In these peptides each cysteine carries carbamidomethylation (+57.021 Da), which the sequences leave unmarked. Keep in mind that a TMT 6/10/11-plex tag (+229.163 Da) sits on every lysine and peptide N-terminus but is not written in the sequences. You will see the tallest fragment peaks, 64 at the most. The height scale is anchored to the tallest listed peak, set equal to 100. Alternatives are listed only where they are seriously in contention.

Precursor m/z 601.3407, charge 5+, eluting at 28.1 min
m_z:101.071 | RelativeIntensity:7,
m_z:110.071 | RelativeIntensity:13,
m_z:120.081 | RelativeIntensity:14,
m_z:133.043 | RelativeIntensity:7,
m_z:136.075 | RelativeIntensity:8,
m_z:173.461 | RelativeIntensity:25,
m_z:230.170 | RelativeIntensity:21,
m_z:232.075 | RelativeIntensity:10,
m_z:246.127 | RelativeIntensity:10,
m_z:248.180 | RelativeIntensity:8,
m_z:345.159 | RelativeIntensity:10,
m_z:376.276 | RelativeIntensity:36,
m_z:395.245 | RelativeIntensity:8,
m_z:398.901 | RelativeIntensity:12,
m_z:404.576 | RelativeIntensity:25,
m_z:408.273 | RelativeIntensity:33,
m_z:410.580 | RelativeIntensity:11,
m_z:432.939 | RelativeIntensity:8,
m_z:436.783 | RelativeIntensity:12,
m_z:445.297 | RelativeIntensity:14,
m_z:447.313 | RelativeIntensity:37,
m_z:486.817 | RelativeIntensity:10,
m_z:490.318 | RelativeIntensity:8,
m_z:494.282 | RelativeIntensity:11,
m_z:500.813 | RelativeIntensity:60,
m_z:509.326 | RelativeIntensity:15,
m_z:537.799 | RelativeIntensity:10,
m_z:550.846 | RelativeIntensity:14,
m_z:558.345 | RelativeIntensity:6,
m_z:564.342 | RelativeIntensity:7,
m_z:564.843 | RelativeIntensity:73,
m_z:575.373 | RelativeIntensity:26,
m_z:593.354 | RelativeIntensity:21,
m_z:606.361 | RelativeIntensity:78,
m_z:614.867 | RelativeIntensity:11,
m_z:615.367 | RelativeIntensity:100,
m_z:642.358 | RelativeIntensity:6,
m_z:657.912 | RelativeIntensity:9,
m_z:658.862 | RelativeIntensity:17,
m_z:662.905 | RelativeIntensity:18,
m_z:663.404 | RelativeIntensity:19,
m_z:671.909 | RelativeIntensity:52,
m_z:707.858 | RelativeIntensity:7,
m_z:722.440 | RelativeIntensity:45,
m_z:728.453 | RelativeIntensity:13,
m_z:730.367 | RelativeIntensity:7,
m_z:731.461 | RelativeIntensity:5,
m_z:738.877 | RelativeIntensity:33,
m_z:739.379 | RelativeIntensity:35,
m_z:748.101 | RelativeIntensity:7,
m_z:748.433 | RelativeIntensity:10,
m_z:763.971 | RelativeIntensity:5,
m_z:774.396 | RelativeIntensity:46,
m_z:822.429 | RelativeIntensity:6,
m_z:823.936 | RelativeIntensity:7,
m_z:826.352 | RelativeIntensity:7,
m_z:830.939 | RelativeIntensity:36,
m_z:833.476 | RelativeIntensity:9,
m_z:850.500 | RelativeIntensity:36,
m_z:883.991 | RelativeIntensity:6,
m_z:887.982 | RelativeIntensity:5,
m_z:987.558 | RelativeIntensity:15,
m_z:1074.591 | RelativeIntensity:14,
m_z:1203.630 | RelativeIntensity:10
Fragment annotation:
- imm. Q, 101.071
- imm. H, 110.071
- imm. F, 120.081
- imm. C(cam), 133.043
- intact tag, 230.170
- AC internal, 232.075
- IAC internal, 345.159
- y1, 376.276
- b3^2, 408.273
- b4^2, 436.783
- y2, 447.313
- y6^2, 494.282
- b5^2, 500.813
- y7^2, 537.799
- y3-NH3, 558.345
- b6^2, 564.843
- y3, 575.373
- b7-H2O^2, 606.361
- b7^2, 615.367
- y9^2, 658.862
- b8-H2O^2, 662.905
- b8-H2O^2 isotope, 663.404
- b8^2, 671.909
- y4, 722.440
- b9^2, 728.453
- y10-NH3^2, 730.367
- y10^2, 738.877
- y10^2 isotope, 739.379
- b10^2, 763.971
- y11^2, 774.396
- y12-NH3^2, 822.429
- y12^2, 830.939
- y5-NH3, 833.476
- y5, 850.500
- y6, 987.558
- y7, 1074.591
- y8, 1203.630
Top hit: KIDGQQTIIACIESHQFQAK (confidence 0.99)
Elemental formula: C124[13C]12H223N32[15N]3O38S
Calculated mass: 3001.6628 Da
Mass error: +1.4 ppm
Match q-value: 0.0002
Protein match: F-actin-capping protein subunit alpha-2 (CAPZA2, P47755)
Residues: 147-166
Protein's organism: Homo sapiens
Measured neutral mass: 3001.667 Da
Residues whose order the peaks leave open: K1-D3

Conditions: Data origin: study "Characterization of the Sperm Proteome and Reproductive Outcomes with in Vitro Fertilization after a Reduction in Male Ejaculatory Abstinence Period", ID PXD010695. The sample comes from Homo sapiens. Proteins were subjected to digestion with trypsin. The mass spectrometer used was Orbitrap Fusion, with HCD as the fragmentation method.